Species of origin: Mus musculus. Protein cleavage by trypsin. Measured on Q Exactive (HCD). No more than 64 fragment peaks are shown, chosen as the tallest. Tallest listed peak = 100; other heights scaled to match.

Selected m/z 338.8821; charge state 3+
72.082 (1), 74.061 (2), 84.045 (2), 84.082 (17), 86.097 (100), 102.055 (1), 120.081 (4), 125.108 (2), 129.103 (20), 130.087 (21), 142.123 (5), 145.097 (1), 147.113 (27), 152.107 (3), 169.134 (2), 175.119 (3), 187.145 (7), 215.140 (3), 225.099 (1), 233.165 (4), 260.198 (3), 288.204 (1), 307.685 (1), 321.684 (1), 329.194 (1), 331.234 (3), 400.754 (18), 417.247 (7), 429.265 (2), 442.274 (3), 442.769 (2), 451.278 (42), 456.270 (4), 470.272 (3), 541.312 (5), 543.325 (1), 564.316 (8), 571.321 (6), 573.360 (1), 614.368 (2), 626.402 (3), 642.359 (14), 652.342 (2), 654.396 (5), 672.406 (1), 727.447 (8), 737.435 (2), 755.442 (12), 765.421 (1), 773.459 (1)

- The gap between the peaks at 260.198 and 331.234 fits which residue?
  Delta = 71.036; match: alanine (A) (residue mass 71.037).

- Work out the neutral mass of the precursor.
  1013.624 Da, calculated as (m/z − 1.00728) × 3.

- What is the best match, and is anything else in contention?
  LTARLEALK
P(correct): 99%

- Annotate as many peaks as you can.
  86.097 -> L/I immonium, 451.278 -> y8²⁺, 147.113 -> y1, 130.087 -> y1-NH3, 129.103 -> y1-H2O, 400.754 -> y7²⁺, 84.082 -> K-NH3 immonium, 755.442 -> b7, 727.447 -> a7, 187.145 -> a2, 260.198 -> y2, 215.140 -> b2, 331.234 -> y3, 442.274 -> b4, 470.272 -> internal ARLE, 74.061 -> y1²⁺, 84.045 -> E-H2O immonium, 442.769 -> y8-NH3²⁺, 737.435 -> b7-H2O, 102.055 -> E immonium, 329.194 -> internal TAR, 573.360 -> y5